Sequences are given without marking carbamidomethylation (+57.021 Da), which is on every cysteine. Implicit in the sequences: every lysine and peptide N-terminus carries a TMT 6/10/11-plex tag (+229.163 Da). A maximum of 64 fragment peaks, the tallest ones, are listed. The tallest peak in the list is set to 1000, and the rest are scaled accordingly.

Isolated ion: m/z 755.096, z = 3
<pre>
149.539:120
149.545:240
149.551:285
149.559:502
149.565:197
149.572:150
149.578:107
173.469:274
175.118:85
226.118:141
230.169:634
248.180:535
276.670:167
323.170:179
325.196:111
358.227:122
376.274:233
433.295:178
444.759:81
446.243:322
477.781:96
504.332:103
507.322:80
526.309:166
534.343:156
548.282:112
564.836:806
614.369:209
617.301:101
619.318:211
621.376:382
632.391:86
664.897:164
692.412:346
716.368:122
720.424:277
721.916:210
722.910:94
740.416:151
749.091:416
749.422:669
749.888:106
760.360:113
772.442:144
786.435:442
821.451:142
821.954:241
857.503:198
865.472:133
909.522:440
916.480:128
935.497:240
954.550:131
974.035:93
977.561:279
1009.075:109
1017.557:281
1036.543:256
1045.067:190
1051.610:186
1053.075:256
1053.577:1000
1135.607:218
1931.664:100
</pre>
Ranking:
1) SEPLKDVTNEASTGK: 99%
Mods: only the fixed ones; Calculated mass: 2262.2676 Da; Share of listed intensity explained: 47%; Bonds covered: 12 of 14; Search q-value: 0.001; Protein's organism: Chaetomium thermophilum; Termini: one end was not made by the enzyme; Residues the ladder does not order: P3-K5
Ion assignments: 376.27: y1+; 433.30: y2+; 534.34: y3+; 621.38: y4+; 692.41: y5+; 821.45: y6+; 935.50: y7+; 1036.54: y8+; 1135.61: y9+; 909.52: y13++; 974.04: y14++; 446.24: b2+; 507.32: b5++; 564.84: b6++; 614.37: b7++; 664.90: b8++; 721.92: b9++; 786.44: b10++; 821.95: b11++; 865.47: b12++; 749.09: parent-H2O+++; 749.42: parent-NH3+++; 230.17: whole tag

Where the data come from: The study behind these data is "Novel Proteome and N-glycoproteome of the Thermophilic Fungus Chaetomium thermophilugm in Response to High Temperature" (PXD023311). The sample is from Thermochaetoides thermophila. Proteolysis: trypsin. Note that the data were acquired on Q Exactive Plus with HCD fragmentation.